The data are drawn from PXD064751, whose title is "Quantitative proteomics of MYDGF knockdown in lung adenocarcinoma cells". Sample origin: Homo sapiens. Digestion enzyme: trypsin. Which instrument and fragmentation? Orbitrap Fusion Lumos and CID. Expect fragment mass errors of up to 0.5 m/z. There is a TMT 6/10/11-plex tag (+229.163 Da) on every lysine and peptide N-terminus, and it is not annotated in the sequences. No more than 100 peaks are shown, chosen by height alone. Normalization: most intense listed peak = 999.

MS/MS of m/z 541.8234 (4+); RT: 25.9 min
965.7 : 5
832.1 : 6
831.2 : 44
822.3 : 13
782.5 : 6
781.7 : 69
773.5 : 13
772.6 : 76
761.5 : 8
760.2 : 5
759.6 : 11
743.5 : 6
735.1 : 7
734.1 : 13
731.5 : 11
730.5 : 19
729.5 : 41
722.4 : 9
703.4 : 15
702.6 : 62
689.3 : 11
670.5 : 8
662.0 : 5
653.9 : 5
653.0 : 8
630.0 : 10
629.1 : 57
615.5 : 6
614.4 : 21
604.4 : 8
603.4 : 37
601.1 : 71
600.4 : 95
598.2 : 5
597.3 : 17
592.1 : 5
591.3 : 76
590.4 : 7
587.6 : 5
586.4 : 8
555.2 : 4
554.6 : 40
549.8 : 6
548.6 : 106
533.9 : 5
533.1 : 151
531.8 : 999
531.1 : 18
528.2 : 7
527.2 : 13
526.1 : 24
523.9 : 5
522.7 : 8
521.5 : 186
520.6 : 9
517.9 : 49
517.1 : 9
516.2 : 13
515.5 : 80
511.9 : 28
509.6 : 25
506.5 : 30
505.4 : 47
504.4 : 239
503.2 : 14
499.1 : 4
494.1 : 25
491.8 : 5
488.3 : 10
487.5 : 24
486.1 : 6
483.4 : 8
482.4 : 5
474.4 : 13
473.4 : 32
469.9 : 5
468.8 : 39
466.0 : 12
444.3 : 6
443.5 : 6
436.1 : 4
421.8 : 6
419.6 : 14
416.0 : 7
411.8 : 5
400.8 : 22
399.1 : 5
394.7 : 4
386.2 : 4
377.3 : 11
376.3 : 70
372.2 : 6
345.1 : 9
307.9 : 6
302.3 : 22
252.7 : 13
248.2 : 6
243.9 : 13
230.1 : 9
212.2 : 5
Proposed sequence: GDIVDIKGM(+15.99)GTVQK 99%
Modifications: oxidation on M9 | Precursor error: +4.8 ppm | Taxon: Homo sapiens
Peak labels:
504.4	y2
600.4	b7++
515.5	b3
772.6	b11-H2O++
376.3	y1
781.7	b11++
702.6	b9++
629.1	b8++
505.4	y2 isotope
831.2	b12++
729.5	b5
603.4	y3
302.3	y3++
614.4	b4
730.5	b5 isotope
377.3	y1 isotope
604.4	y3 isotope
615.5	b4 isotope